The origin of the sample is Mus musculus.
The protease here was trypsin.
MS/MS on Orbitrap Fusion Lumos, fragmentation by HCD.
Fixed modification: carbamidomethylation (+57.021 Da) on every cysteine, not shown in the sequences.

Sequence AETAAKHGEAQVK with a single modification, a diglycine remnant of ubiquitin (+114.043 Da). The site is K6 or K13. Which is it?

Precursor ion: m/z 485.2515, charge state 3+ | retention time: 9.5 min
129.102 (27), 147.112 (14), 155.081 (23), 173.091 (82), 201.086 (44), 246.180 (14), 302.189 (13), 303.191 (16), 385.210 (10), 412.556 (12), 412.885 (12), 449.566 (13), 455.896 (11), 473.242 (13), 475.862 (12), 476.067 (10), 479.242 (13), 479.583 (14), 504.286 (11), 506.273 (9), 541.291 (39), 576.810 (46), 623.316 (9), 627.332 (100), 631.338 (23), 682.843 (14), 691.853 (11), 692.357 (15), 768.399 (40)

The ion evidence from y2 at 246.180, y6 at 631.338 and y7 at 768.399 matches a modified K6 and not a modification on K13. The modification is on K6: AETAAK(gg)HGEAQVK.

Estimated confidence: 99%
Interpreted peaks: 147.112 is y1; 246.180 is y2; 631.338 is y6; 768.399 is y7; 541.291 is y9²⁺; 576.810 is y10²⁺; 627.332 is y11²⁺; 691.853 is y12²⁺; 201.086 is b2; 129.102 is y1-H2O; 682.843 is y12-H2O²⁺; 173.091 is a2; 479.242 is p-H2O³⁺; 692.357 is y12²⁺ iso1